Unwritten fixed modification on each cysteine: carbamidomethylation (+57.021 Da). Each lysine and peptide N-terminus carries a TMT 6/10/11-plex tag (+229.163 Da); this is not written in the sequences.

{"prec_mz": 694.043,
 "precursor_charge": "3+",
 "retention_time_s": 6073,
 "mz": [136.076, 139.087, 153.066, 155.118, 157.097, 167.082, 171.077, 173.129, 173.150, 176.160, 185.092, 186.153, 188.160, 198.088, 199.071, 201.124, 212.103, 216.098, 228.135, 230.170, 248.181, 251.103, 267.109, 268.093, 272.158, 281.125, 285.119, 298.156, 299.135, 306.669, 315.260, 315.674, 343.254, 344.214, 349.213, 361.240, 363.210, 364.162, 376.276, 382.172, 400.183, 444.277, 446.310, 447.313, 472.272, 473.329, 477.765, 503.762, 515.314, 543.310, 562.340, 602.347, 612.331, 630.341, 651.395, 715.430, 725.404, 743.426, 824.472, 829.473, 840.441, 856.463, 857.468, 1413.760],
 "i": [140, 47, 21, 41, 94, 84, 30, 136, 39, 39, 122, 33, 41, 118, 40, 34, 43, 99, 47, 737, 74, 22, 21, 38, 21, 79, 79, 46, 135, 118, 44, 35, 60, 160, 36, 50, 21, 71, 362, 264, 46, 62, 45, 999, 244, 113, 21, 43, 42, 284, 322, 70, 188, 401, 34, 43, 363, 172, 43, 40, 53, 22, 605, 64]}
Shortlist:
1. NQASLNPSNTVYDAK [0.99]
Modifications: only the fixed ones; Elemental formula: C84[13C]8H148N22[15N]2O30; Monoisotopic mass: 2079.1002 Da; Explained intensity: 79%; Backbone bonds with an ion: 11 of 14
Annotated peaks: 376.276 (y(1)) | 447.313 (y(2)) | 562.340 (y(3)) | 725.404 (y(4)) | 824.472 (y(5)) | 612.331 (y(9)^2) | 344.214 (b(1)) | 472.272 (b(2)) | 543.310 (b(3)) | 630.341 (b(4)) | 743.426 (b(5)) | 857.468 (b(6)) | 840.441 (b(6)-17) | 444.277 (a(2)) | 515.314 (a(3)) | 602.347 (a(4)) | 715.430 (a(5)) | 829.473 (a(6)) | 157.097 (int PS-28) | 167.082 (int PS-18) | 173.129 (int SL-28) | 185.092 (int PS) | 198.088 (int NT-18) | 201.124 (int SL) | 212.103 (int NP) | 216.098 (int NT) | 228.135 (int LN) | 281.125 (int NPS-18) | 299.135 (int NPS) | 400.183 (int PSNT) | 136.076 (Y immonium) | 230.170 (tag ion)

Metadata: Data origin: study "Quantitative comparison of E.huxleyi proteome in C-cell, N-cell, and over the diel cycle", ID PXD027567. Organism: Emiliania huxleyi. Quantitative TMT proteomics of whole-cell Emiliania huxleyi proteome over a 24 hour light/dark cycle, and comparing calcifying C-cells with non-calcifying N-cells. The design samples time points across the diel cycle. The proteins underwent trypsin digestion. Recorded with HCD fragmentation (instrument: Q Exactive HF).